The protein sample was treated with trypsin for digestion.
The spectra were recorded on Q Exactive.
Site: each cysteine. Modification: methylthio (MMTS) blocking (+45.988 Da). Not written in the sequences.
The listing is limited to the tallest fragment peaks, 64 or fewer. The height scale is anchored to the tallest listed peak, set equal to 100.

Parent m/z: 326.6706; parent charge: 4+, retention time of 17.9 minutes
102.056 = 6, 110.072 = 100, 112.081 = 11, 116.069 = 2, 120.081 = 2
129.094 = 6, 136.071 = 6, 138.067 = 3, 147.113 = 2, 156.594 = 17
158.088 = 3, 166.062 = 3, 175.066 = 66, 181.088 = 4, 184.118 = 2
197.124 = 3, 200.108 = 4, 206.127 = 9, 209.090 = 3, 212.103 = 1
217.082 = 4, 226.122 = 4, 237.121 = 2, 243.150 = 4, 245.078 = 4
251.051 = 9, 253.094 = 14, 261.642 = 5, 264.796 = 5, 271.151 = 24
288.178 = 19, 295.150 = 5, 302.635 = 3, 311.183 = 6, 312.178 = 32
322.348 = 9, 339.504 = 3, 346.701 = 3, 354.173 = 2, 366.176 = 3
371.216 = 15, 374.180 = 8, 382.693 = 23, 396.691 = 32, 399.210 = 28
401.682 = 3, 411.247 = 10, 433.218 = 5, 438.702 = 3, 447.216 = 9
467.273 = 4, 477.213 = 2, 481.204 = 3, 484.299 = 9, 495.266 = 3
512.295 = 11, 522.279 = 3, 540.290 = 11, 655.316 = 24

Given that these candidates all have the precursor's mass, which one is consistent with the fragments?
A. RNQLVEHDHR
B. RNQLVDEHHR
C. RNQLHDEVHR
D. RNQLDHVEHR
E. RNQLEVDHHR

The peptide is RNQLHDEVHR (C). The matched b and y ions number 8 for A, 8 for B, 14 for C, 10 for D and 8 for E.

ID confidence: 0.99
Annotated peaks:
102.06: Imm-E
110.07: Imm-H
156.59: y2^2+
200.11: b3^2+
206.13: y3^2+
217.08: int(DE-28)
245.08: int(DE)
253.09: int(HD)
261.64: y4-18^2+
264.80: y6^3+
271.15: b2
295.15: y2-17
312.18: y2
366.18: int(LHD)
371.22: a3
374.18: b6-17^2+
382.69: b6^2+
396.69: y6^2+
399.21: b3
411.25: y3
438.70: b7-17^2+
447.22: b7^2+
481.20: int(HDEV)
484.30: a4
495.27: b4-17
512.30: b4
522.28: y4-18
540.29: y4
655.32: y5